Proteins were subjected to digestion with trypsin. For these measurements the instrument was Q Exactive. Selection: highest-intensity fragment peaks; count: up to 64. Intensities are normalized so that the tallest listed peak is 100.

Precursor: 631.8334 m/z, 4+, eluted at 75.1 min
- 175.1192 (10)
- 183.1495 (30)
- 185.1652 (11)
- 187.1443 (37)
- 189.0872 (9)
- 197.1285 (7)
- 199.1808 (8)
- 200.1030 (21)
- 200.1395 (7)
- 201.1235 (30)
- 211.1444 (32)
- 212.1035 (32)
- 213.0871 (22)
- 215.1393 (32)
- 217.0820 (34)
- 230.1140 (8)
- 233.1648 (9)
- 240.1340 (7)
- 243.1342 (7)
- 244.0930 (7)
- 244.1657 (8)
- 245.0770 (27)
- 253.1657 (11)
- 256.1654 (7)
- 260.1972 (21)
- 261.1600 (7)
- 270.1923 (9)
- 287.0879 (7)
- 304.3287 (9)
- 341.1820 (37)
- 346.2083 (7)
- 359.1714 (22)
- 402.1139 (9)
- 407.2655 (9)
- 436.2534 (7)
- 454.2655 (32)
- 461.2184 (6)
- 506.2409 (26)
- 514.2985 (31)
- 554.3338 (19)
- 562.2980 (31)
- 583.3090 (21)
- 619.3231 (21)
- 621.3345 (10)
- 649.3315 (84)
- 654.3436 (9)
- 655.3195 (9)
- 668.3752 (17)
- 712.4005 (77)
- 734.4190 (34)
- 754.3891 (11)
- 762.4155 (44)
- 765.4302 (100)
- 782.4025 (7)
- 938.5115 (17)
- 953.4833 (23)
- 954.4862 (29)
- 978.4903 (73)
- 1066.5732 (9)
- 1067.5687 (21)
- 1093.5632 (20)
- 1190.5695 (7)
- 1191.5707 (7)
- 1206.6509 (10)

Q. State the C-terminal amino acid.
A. Lysine [K].

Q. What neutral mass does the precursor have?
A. Applying (m/z − 1.00728) × 4 yields 2523.304 Da.

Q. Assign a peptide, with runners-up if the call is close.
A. IRYESITDPDKIEAQPNFFIK
ID confidence: 99%
Other contenders: -

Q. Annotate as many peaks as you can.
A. 765.43 = y6, 649.33 = b5, 978.49 = b8, 762.42 = b6, 341.18 = int(PDK), 734.42 = a6, 454.27 = int(PDKI), 562.30 = b4, 506.24 = int(PNFF), 359.17 = int(PNF), 583.31 = int(PDKIE), 260.20 = y2, 619.32 = int(PNFFI), 1093.56 = y9, 554.33 = y4, 668.38 = y5, 253.17 = b2-NH3, 1206.65 = y10, 621.33 = a5, 407.27 = y3, 270.19 = b2, 654.34 = int(PDKIEA), 1191.57 = b10 iso1, 1190.57 = b10

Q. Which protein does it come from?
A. Heat shock protein 90 (HSP90, A0A1Q9CRD2, Symbiodinium microadriaticum), residues 2710 to 2730; the same sequence is also encoded elsewhere (other genes: 3).